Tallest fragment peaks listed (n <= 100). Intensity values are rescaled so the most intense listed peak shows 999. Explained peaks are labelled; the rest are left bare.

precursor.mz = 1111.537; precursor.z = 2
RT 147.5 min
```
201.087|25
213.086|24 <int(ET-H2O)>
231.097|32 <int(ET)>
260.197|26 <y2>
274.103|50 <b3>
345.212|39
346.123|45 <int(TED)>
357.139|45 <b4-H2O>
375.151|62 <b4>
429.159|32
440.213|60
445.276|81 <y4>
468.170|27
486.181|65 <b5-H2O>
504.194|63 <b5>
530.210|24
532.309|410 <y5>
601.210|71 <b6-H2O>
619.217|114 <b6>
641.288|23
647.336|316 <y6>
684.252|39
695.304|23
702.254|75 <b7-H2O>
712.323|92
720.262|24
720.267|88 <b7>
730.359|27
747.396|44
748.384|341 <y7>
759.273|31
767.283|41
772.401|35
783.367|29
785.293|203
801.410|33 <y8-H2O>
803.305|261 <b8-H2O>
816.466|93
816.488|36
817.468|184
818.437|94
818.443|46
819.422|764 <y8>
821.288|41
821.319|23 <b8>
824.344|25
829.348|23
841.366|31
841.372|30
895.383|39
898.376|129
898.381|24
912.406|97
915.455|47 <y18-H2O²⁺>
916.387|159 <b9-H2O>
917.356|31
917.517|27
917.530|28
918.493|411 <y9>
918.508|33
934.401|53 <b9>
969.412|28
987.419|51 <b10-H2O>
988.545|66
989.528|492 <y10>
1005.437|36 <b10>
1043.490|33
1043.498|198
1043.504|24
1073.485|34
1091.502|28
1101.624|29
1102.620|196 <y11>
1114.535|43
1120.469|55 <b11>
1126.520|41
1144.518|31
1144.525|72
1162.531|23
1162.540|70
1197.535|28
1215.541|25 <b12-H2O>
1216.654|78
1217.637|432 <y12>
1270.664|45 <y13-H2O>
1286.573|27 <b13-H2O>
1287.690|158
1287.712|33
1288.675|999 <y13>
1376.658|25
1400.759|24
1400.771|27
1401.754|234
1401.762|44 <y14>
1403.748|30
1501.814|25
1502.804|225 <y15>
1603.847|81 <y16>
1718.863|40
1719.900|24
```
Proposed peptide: SGETEDTTIADLAVATN(deam)SGQIK [99%]
Molecular formula: C91H152N24O40; Explained intensity: 66%; Cleavages seen: 17 of 21; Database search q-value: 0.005; Stretches of unproven order: S1-E3, G19-Q20, I21-K22

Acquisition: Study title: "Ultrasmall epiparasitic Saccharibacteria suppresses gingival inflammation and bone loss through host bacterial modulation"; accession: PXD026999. The sample analysed here came from Schaalia odontolytica. Sample details: material: cell wall; medium: brain heart infusion (BHI) broth; time: 24 h growth; extract: mutanolysin-released cell wall proteins. Cleaved with trypsin. What were the spectra measured on? Orbitrap Fusion.